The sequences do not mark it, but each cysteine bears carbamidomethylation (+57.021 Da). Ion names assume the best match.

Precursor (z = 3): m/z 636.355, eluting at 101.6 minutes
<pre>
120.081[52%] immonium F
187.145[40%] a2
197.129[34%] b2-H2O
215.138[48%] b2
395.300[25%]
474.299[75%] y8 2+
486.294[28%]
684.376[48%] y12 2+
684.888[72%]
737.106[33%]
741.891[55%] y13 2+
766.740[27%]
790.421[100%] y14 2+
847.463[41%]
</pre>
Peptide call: ITLPDFTGDLRIPHVGR
Estimated confidence: strong, 90%
Modifications: none
From protein: Lipopolysaccharide-binding protein (LBP, P18428)
Protein's organism: Homo sapiens
Observed mass: 1906.043 Da
Order taken from the database: I1-T2, F6-D9, L10-R17

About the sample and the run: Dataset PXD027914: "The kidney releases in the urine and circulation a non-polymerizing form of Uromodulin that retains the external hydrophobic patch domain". Derived from Homo sapiens. Protease used: trypsin. The method of fragmentation was HCD.